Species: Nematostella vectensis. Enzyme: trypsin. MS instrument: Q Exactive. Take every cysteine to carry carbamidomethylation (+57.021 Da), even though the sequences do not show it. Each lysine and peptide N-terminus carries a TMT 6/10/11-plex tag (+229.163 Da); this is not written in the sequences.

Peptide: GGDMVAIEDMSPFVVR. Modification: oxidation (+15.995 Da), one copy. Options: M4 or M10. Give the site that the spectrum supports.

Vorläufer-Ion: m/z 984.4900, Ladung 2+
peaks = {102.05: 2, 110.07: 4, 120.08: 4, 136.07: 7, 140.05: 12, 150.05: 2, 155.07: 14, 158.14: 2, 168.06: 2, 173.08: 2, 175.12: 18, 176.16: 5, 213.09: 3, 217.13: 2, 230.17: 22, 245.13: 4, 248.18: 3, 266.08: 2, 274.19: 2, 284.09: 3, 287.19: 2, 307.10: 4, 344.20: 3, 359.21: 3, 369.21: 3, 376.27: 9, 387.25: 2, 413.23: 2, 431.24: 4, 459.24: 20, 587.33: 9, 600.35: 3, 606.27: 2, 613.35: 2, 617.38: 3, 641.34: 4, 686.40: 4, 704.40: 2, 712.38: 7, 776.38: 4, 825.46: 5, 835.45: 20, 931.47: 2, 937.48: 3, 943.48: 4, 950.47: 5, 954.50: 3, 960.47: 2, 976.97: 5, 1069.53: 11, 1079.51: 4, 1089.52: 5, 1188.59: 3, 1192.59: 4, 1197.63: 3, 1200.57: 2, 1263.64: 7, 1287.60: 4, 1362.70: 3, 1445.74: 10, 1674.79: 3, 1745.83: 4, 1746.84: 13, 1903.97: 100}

The modification is placed on M4, which gives GGDM(+15.99)VAIEDMSPFVVR. Take y7 at 835.45, y8 at 950.47 and y11 at 1263.64: this evidence fits M4 and not M10.

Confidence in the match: confident, 99%
What each peak is: 102.05: imm. E | 120.08: imm. F | 175.12: y1 | 230.17: whole tag | 274.19: y2 | 287.19: b1 | 344.20: internal PFV | 413.23: internal VAIE | 431.24: a3 | 459.24: b3 | 600.35: y5-NH3 | 606.27: b4 | 617.38: y5 | 641.34: b5-CH4SO | 704.40: y6 | 712.38: b6-CH4SO | 776.38: b6 | 825.46: b7-CH4SO | 835.45: y7 | 950.47: y8 | 954.50: b8-CH4SO | 1069.53: b9-CH4SO | 1079.51: y9 | 1192.59: y10 | 1200.57: b10-CH4SO | 1263.64: y11 | 1287.60: b11-CH4SO | 1362.70: y12 | 1445.74: y13-CH4SO